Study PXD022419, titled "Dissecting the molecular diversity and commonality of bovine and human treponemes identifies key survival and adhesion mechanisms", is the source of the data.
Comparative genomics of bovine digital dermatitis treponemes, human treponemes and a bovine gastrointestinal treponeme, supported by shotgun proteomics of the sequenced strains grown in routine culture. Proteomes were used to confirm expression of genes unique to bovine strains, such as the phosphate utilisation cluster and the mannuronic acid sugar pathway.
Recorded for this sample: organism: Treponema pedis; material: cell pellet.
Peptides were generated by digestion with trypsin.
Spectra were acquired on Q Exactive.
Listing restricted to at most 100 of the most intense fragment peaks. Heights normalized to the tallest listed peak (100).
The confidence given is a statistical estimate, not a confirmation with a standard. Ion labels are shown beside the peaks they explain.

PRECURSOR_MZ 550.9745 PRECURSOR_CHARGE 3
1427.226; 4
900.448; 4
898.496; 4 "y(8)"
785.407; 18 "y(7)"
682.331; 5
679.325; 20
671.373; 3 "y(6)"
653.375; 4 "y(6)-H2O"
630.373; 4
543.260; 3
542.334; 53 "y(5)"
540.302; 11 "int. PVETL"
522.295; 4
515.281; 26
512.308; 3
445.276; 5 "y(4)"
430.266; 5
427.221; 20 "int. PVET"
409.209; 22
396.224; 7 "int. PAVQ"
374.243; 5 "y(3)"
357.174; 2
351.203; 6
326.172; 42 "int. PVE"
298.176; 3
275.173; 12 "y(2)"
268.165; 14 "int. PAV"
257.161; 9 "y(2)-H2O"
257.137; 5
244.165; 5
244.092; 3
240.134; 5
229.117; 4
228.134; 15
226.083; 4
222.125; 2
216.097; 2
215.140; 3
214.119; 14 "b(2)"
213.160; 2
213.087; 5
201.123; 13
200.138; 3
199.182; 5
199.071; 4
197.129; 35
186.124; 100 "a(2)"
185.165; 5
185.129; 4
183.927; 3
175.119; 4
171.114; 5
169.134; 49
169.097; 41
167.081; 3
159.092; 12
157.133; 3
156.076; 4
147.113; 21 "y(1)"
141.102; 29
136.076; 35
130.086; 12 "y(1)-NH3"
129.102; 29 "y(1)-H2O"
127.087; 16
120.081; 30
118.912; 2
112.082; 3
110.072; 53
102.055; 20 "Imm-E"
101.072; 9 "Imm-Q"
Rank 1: NVPVETLINEPAVQK, 0.99
Modifications: none
Chemical formula: C73H123N19O24
Monoisotopic mass: 1649.8988 Da
Mass error: +1.7 ppm
Share of listed intensity explained: 44%
Bond coverage: 9 of 14
Protein: AMP-binding protein (TPE_0470, S6A2U2)
Residues: 565-579